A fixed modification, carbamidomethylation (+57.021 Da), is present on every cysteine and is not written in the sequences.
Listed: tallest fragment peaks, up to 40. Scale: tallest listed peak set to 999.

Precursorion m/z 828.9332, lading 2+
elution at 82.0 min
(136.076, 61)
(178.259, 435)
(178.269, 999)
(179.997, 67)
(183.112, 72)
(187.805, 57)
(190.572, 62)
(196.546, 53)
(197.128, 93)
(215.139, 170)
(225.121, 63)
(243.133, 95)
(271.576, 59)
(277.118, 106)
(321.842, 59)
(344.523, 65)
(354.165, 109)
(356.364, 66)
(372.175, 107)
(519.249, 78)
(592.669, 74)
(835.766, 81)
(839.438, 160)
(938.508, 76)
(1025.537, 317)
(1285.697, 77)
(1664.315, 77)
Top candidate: EIEFISVGGFGQVFK
Certainty: highly likely, 90%
Modifications: none | Molecular formula: C79H117N17O22 | Cleavages seen: 6 of 14 | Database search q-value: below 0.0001 | Protein: Interferon-induced, double-stranded RNA-activated protein kinase (EIF2AK2, A0A096NH56) | Precursor neutral mass: 1655.852 Da
Interpreted peaks: 1025.537 = y10, 215.139 = a2, 839.438 = y8, 354.165 = b3-H2O, 372.175 = b3, 243.133 = b2, 519.249 = b4, 1285.697 = y12, 938.508 = y9, 225.121 = b2-H2O

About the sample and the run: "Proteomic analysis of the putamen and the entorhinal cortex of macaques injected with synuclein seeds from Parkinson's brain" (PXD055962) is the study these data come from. Experimental condition: organism: Papio (baboon). Cleaved with trypsin. Instrument: Orbitrap Fusion Lumos; fragmentation: HCD.